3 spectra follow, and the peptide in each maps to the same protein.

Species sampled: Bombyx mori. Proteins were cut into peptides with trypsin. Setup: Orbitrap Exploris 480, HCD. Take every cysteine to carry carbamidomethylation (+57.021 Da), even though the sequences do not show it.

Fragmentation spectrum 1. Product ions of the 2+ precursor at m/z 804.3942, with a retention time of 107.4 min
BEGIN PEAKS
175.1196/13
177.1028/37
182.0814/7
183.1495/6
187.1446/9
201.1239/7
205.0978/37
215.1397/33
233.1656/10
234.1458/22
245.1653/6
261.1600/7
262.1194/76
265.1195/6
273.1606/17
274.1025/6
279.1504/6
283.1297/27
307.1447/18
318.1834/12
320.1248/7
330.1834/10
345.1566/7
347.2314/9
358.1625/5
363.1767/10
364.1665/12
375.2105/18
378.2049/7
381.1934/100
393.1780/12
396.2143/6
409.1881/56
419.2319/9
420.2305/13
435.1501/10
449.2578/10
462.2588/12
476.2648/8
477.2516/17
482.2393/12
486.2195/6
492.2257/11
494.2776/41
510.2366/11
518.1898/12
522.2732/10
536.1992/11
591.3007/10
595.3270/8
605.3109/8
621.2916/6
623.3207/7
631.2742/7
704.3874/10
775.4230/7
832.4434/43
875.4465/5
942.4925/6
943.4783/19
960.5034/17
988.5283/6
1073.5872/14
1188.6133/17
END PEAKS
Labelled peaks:
234.1458 → y2 +SK
347.2314 → y3 +I
462.2588 → y4 +D
591.3007 → y5 +E
704.3874 → y6 +L
775.4230 → y7 +A
832.4434 → y8 +G
960.5034 → y9 +Q
1073.5872 → y10 +L
1188.6133 → y11 +D
942.4925 → y9-H2O
943.4783 → y9-NH3
518.1898 → b5-NH3
631.2742 → b6-NH3
320.1248 → internal GFD
358.1625 → internal LED
Candidates:
  TNGFDLQGALEDISK	fairly confident

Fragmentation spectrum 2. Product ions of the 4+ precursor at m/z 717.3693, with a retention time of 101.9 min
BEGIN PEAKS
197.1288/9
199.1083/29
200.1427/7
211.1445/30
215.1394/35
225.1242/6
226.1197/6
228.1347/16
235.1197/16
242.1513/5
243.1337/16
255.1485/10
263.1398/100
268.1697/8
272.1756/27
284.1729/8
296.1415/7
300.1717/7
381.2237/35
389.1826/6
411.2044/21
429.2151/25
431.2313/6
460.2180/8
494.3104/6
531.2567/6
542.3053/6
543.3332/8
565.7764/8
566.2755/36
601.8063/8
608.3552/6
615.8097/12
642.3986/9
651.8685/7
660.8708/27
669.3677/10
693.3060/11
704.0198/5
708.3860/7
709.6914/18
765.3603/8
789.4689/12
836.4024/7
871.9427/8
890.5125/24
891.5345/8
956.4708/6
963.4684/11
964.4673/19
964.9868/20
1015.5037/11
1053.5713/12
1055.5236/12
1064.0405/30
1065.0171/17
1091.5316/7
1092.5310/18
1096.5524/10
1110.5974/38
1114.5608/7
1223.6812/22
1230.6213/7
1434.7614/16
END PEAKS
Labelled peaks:
284.1729 → y2 +HK
381.2237 → y3 +P
494.3104 → y4 +L
608.3552 → y5 +N
1096.5524 → y9
1434.7614 → y12 +PQI
871.9427 → y15^2 +GNH
964.9868 → y16^2 +W
1015.5037 → y17^2 +T
1064.0405 → y18^2 +P
709.6914 → y18^3
1114.5608 → y19^2 +T
243.1337 → b2 +EI
429.2151 → b3 +W
542.3053 → b4 +L
956.4708 → y16-NH3^2
1055.5236 → y18-NH3^2
225.1242 → b2-H2O
411.2044 → b3-H2O
1065.0171 → b18-NH3^2
215.1394 → a2
Candidates:
  EIWLPTPTWGNHPQICNTLNLPHK	confident
Apparently also in the isolation window: LPLGYTFVATVPR (2+, m/z 717.41): b2 211.1445, y6 642.3986, y7 789.4689, y8 890.5125, y9 1053.5713, y10 1110.5974, y11 1223.6812

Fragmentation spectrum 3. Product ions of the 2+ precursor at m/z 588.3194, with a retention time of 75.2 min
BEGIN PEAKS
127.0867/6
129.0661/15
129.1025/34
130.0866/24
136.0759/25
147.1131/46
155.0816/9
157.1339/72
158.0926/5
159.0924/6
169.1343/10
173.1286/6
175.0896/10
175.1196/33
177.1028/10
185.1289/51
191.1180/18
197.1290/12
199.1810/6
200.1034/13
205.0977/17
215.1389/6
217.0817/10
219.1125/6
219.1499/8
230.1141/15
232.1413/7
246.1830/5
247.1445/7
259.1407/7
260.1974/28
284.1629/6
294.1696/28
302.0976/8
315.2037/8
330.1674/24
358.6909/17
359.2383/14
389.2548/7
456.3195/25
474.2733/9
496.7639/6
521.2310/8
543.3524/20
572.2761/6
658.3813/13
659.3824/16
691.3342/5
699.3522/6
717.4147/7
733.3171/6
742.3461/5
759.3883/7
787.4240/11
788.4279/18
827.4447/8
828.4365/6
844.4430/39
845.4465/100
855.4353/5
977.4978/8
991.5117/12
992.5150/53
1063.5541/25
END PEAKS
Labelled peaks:
147.1131 → y1 +K
260.1974 → y2 +I
456.3195 → y4 +PV
543.3524 → y5 +S
658.3813 → y6 +D
787.4240 → y7 +E
844.4430 → y8 +G
991.5117 → y9 +F
185.1289 → b2 +LA
129.1025 → y1-H2O
130.0866 → y1-NH3
157.1339 → a2
284.1629 → internal SPV
302.0976 → internal GED
Candidates:
  LAFGEDSPVIK	confident

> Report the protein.
Aspartate aminotransferase (732869, Q1HQC7).

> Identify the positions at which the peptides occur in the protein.
LAFGEDSPVIK (113-123), EIWLPTPTWGNHPQICNTLNLPHK (155-178), TNGFDLQGALEDISK (187-201).

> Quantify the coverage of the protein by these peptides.
covered=50; length=431 residues; coverage=12%